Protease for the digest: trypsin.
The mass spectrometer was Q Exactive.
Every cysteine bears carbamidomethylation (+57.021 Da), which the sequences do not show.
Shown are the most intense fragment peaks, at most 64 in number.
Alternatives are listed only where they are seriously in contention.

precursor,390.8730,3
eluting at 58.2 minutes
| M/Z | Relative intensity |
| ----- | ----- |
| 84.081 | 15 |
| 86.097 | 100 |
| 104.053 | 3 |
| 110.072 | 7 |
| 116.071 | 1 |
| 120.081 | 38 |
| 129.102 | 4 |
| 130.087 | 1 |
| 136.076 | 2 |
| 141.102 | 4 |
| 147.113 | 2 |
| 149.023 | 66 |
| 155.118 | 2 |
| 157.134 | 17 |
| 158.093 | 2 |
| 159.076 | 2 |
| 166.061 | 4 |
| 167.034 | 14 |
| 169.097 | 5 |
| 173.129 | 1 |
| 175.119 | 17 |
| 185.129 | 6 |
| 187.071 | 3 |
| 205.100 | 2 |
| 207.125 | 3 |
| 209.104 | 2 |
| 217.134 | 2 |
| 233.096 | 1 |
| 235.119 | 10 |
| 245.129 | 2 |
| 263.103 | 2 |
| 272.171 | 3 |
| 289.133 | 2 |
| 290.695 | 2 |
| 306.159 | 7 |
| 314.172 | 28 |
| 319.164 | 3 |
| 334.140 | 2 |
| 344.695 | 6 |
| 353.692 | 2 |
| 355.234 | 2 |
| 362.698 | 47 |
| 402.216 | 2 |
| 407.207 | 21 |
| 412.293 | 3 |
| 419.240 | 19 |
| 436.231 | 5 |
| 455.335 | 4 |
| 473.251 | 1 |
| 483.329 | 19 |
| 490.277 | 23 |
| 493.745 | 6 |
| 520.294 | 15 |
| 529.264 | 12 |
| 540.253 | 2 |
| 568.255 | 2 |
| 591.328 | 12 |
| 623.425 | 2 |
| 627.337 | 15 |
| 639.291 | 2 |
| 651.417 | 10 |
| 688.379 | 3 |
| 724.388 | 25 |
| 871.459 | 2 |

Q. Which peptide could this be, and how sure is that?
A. LADFPHAPFR 99%

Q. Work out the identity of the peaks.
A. 86.097 -> Imm-L/I, 110.072 -> Imm-H, 120.081 -> Imm-F, 141.102 -> AP-28 internal, 157.134 -> a2, 158.093 -> y1-17, 159.076 -> AD-28 internal, 169.097 -> AP internal, 175.119 -> y1, 185.129 -> b2, 187.071 -> AD internal, 207.125 -> PH-28 internal, 209.104 -> HA internal, 217.134 -> FP-28 internal, 235.119 -> PH internal, 245.129 -> FP internal, 263.103 -> DF internal, 314.172 -> y5^2, 334.140 -> ADF internal, 362.698 -> y6^2, 402.216 -> y3-17, 419.240 -> y3, 436.231 -> y7^2, 473.251 -> y4-17, 490.277 -> y4, 493.745 -> y8^2, 529.264 -> y9^2, 627.337 -> y5, 724.388 -> y6, 871.459 -> y7

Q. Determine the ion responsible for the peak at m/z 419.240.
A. The peak at m/z 419.240 is assigned to y3, which represents the last 3 residues (PFR), charge 1+.

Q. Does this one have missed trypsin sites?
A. No.

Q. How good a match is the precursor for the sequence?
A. Calculation gives m/z 390.8733, hence an error of -0.9 ppm.

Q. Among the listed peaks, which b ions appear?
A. b2.